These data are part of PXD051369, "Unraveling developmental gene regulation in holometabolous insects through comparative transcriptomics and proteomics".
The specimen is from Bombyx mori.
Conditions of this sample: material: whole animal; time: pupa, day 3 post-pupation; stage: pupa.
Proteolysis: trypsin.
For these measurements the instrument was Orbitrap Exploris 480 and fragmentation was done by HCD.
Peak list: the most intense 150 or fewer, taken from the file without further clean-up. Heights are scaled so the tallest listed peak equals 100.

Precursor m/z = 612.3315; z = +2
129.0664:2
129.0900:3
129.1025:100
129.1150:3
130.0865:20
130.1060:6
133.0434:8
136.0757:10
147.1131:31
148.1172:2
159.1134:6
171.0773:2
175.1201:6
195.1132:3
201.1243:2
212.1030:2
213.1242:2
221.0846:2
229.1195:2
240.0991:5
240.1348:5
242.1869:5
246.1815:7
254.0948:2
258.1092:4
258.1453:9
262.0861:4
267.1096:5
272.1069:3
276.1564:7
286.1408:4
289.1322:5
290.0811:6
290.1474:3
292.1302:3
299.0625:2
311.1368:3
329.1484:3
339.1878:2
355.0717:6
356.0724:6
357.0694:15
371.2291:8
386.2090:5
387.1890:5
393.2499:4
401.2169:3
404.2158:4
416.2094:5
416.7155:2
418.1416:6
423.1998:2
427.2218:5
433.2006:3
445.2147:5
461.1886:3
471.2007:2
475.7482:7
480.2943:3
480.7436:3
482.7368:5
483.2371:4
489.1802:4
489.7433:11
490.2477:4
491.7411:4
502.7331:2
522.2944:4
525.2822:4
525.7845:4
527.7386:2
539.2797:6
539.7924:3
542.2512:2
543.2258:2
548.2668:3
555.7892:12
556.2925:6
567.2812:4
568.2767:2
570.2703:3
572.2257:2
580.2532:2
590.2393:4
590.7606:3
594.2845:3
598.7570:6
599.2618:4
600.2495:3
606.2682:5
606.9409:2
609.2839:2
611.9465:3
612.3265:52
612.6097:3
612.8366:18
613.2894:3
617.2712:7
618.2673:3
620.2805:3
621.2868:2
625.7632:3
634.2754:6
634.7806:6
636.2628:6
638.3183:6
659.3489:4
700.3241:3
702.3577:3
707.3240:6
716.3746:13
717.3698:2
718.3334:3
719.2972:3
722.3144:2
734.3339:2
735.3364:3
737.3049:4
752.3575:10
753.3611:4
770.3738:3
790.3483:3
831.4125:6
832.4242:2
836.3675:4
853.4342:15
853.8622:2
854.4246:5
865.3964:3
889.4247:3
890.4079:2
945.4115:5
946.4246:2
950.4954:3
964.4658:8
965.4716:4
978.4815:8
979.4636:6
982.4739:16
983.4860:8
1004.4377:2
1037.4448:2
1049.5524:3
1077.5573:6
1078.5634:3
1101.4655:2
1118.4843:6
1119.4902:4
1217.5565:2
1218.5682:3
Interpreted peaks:
* 129.1025 = y1-H2O
* 130.0865 = y1-NH3
* 130.1060 = y1-H2O 13C
* 147.1131 = y1
* 148.1172 = y1 13C
* 242.1869 = b2
* 246.1815 = y2
* 371.2291 = b3
* 393.2499 = y3
* 416.2094 = b7 2+
* 427.2218 = y7 2+
* 461.1886 = EHGH internal
* 471.2007 = GHEF internal
* 480.7436 = b8-H2O 2+
* 482.7368 = y8-H2O 2+
* 483.2371 = y8-H2O 2+ 13C
* 489.7433 = b8 2+
* 490.2477 = b8 2+ 13C
* 491.7411 = y8 2+
* 522.2944 = y4
* 539.2797 = b9 2+
* 555.7892 = y9 2+
* 556.2925 = y9 2+ 13C
* 659.3489 = y5
* 716.3746 = y6
* 831.4125 = b7
* 853.4342 = y7
* 964.4658 = y8-H2O
* 965.4716 = y8-H2O 13C
* 978.4815 = b8
* 982.4739 = y8
* 983.4860 = y8 13C
* 1049.5524 = a9
* 1077.5573 = b9
* 1078.5634 = b9 13C
What it could be: {"LKEHGHEFVK": "99%"}
Formula: C56H86N16O15 | Calculated monoisotopic mass: 1222.6459 Da | Precursor mass error: +2.1 ppm | Order not shown by the fragments: none
Likely interfering peptide: KC[Carbamidomethyl]EQAVNDHNAYQEK, charge 3, m/z 611.94; its peaks: y2 276.1564, b2 289.1322, y3 404.2158, y4 567.2812, b5 617.2712, y5 638.3183, y6 752.3575, b8 945.4115, y9 1118.4843, y10 1217.5565